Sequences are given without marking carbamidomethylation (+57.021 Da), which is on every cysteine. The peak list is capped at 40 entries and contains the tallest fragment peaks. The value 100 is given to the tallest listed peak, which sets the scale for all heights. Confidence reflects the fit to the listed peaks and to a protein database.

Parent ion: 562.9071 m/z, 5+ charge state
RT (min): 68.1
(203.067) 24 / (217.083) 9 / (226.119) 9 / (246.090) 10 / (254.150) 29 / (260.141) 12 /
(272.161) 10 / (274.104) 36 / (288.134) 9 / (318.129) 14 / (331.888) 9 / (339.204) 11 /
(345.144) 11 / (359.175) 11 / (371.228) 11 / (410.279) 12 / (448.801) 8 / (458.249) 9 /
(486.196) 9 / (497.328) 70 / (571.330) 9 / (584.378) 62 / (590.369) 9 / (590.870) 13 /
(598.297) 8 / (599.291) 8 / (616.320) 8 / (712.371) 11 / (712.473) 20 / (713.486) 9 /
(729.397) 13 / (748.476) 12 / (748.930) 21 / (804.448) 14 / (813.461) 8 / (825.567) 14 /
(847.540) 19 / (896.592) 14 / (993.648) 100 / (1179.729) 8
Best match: GTIVMNLLSDAAQSETWPAIKPQLVK, good
Modified residues: none; Molecular formula: C126H208N32O38S; Error: -2.0 ppm; Intensity explained: 86%; Backbone bonds with an ion: 10 of 25; Species: Gibberella zeae; Precursor neutral mass: 2809.499 Da; Order taken from the database: G1-I3, M5-N6, L8-Q13, S14-T16, A19-I20, P22-K26
Labelled peaks: [(203.067, "SD internal"), (217.083, "SE internal"), (226.119, "PQ internal"), (246.090, "MN internal"), (254.150, "b3-18"), (260.141, "TW-28 internal"), (272.161, "b3"), (274.104, "SDA internal"), (288.134, "TW internal"), (318.129, "SET internal"), (331.888, "y9^3"), (339.204, "PQL internal"), (345.144, "QSE internal"), (359.175, "MNL internal"), (371.228, "b4"), (410.279, "PAIK internal"), (448.801, "y8^2"), (497.328, "y9^2"), (584.378, "y5"), (590.369, "y10^2"), (590.870, "y10^2 iso1"), (599.291, "b6-17"), (616.320, "b6"), (712.371, "b7-17"), (712.473, "y6"), (729.397, "b7"), (748.930, "y13^2"), (804.448, "y14-17^2"), (896.592, "y8"), (993.648, "y9"), (1179.729, "y10")]

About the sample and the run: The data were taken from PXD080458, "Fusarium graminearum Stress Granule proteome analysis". Biological source: Fusarium graminearum. The protein sample was treated with trypsin for digestion. Instrument = Q Exactive.